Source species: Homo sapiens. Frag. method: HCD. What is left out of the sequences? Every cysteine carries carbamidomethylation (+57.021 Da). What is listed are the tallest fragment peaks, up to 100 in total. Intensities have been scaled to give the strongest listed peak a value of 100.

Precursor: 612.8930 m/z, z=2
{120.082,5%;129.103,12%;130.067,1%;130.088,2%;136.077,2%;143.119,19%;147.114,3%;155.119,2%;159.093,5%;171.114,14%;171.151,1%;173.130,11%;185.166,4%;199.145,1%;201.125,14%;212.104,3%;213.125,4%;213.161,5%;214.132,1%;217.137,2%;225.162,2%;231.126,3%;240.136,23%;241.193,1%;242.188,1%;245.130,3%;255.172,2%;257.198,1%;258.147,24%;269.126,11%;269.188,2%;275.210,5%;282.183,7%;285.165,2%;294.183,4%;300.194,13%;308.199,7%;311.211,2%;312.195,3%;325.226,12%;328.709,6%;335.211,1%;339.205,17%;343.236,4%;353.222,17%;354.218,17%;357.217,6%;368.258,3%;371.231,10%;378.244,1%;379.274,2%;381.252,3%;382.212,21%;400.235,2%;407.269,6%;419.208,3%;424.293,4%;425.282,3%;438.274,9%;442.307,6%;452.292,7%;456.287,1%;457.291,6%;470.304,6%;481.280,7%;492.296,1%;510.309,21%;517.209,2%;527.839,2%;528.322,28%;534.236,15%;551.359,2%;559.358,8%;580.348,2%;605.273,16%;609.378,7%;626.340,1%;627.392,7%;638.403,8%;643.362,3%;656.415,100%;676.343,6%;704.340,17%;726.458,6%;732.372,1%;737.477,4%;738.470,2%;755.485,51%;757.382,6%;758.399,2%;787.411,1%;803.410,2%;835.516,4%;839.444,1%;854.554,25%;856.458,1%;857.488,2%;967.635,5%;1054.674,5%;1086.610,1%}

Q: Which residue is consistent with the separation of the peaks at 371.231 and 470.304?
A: gap=99.073; residue=valine (V); residue mass=99.068

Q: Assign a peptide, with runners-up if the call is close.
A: GLSLVVPGGGIKK - secure

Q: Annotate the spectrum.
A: {"129.103": "y1-H2O", "130.088": "y1-NH3", "143.119": "a2", "147.114": "y1", "171.114": "b2", "171.151": "internal-VV-CO", "173.130": "internal-LS-CO", "185.166": "internal-LV-CO", "199.145": "internal-VV", "201.125": "internal-LS", "212.104": "internal-PGG", "213.161": "internal-LV", "240.136": "b3-H2O", "242.188": "internal-IK", "257.198": "y2-H2O", "258.147": "b3", "269.126": "internal-PGGG", "275.210": "y2", "282.183": "internal-SLV-H2O", "300.194": "internal-SLV", "328.709": "y7^2", "343.236": "a4", "353.222": "b4-H2O", "371.231": "b4", "378.244": "y8^2", "382.212": "internal-PGGGI", "442.307": "a5", "452.292": "b5-H2O", "470.304": "b5", "510.309": "internal-PGGGIK", "527.839": "y11^2", "551.359": "b6-H2O", "559.358": "y6", "656.415": "y7", "755.485": "y8", "854.554": "y9", "967.635": "y10", "1054.674": "y11"}

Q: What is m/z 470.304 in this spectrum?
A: The ion at m/z 470.304 is b5, corresponding to the first 5 residues (GLSLV), charge 1+.

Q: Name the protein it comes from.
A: Gamma-soluble NSF attachment protein (NAPG, Q99747), residues 270 to 282.

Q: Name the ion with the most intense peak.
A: What appears at m/z 656.415 is y7, namely the last 7 residues (PGGGIKK), charge 1+.